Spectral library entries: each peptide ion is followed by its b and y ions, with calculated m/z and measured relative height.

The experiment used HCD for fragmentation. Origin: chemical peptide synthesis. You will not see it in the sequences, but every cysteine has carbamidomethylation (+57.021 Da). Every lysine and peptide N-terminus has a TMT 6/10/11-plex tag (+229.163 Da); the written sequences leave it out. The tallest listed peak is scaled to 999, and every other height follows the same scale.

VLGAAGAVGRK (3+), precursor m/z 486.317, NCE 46
329.239, 490 b1 / 376.276, 999 y1 / 442.323, 200 b2 / 444.285, 60 y7++ / 479.803, 50 y8++
499.344, 330 b3 / 508.314, 110 y9++ / 564.856, 180 y10++ / 570.381, 490 b4 / 641.418, 190 b5
698.440, 420 b6 / 769.477, 210 b7 / 816.525, 90 y6 / 887.562, 90 y7 / 1015.621, 190 y9
1128.705, 150 y10

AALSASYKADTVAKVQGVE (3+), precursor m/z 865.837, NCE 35
148.060, 30 y1 / 247.129, 20 y2 / 301.207, 400 b1 / 372.244, 450 b2 / 432.209, 40 y4
485.328, 350 b3 / 572.361, 230 b4 / 625.879, 280 b8++ / 643.398, 170 b5 / 661.398, 140 b9++
718.911, 999 b10++ / 730.430, 170 b6 / 769.435, 200 b11++ / 818.969, 200 b12++ / 852.009, 50 y12++
854.488, 210 b13++ / 888.535, 130 y6 / 893.493, 70 b7 / 933.540, 70 y13++ / 959.572, 190 y7
977.057, 50 y14++ / 1012.575, 80 y15++ / 1033.117, 60 b14++ / 1056.091, 80 y16++ / 1058.641, 50 y8
1112.633, 50 y17++ / 1146.680, 60 b16++ / 1148.152, 80 y18++ / 1159.688, 180 y9 / 1250.751, 30 b8
1274.715, 30 y10 / 1345.752, 40 y11

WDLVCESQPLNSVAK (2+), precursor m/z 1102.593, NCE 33
376.276, 649 y1 / 416.250, 290 b1 / 447.313, 649 y2 / 531.276, 999 b2 / 546.381, 170 y3
633.413, 250 y4 / 644.361, 490 b3 / 743.429, 460 b4 / 747.456, 190 y5 / 860.540, 40 y6
903.460, 120 b5 / 957.593, 609 y7 / 1032.502, 160 b6 / 1085.652, 70 y8 / 1119.534, 110 b7
1172.684, 100 y9 / 1247.593, 200 b8 / 1301.726, 40 y10 / 1457.730, 20 b10 / 1461.757, 70 y11
1560.825, 20 y12 / 1571.773, 10 b11 / 1673.909, 20 y13

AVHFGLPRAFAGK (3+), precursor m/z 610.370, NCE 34
269.171, 100 b3++ / 301.207, 809 b1 / 342.705, 80 b4++ / 371.216, 919 b5++ / 376.276, 669 y1
400.276, 919 b2 / 427.758, 370 b6++ / 433.297, 519 y2 / 488.301, 350 y7++ / 504.334, 509 y3
537.335, 649 b3 / 544.843, 60 y8++ / 554.335, 669 b8++ / 573.353, 500 y9++ / 589.853, 130 b9++
646.887, 639 y10++ / 651.403, 410 y4 / 663.388, 90 b10++ / 684.403, 190 b4 / 715.417, 999 y11++
722.440, 609 y5 / 741.424, 250 b5 / 764.951, 649 y12++ / 854.509, 460 b6

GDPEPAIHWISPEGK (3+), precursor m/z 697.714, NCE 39
287.192, 40 b1 / 330.200, 30 y4++ / 376.276, 220 y1 / 402.219, 819 b2 / 433.297, 350 y2
523.777, 639 b8++ / 562.340, 80 y3 / 591.827, 40 y8++ / 616.817, 160 b9++ / 628.314, 509 b4
659.393, 809 y4 / 673.359, 70 b10++ / 716.875, 40 b11++ / 725.367, 20 b5 / 746.425, 929 y5
796.404, 699 b6 / 859.509, 400 y6 / 909.488, 999 b7 / 1045.588, 190 y7

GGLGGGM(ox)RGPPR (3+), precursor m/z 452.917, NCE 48
175.119, 689 y1 / 185.116, 40 y3++ / 272.172, 320 y2 / 287.192, 150 b1 / 291.677, 190 y5++
344.213, 999 b2 / 369.224, 420 y3 / 426.246, 919 y4 / 457.297, 509 b3 / 466.253, 30 b8++
494.763, 20 b9++ / 514.319, 360 b4 / 571.340, 260 b5 / 582.347, 10 y5 / 628.362, 320 b6

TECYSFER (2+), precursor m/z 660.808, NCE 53
175.119, 999 y1 / 304.162, 80 y2 / 331.218, 320 b1 / 451.230, 40 y3 / 460.260, 460 b2
538.262, 40 y4 / 620.291, 280 b3 / 701.325, 10 y5 / 783.354, 40 b4 / 861.356, 10 y6
870.386, 20 b5

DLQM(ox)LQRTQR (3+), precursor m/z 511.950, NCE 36
175.119, 820 y1 / 280.667, 36 y4++ / 303.178, 143 y2 / 344.696, 71 y5++ / 345.197, 571 b1
401.238, 178 y6++ / 404.225, 321 y3 / 458.281, 642 b2 / 586.340, 999 b3 / 595.327, 178 y9++
616.337, 71 b8++ / 680.366, 143 b9++ / 733.375, 178 b4 / 846.459, 36 b5

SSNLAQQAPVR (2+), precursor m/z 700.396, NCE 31
317.202, 430 b1 / 371.240, 430 y3 / 404.234, 80 b2 / 442.277, 310 y4 / 518.277, 270 b3
570.336, 150 y5 / 631.361, 619 b4 / 698.394, 280 y6 / 702.398, 649 b5 / 769.432, 659 y7
830.457, 460 b6 / 882.516, 150 y8 / 958.516, 529 b7 / 996.559, 150 y9 / 1029.553, 999 b8
1083.591, 519 y10 / 1225.674, 430 b10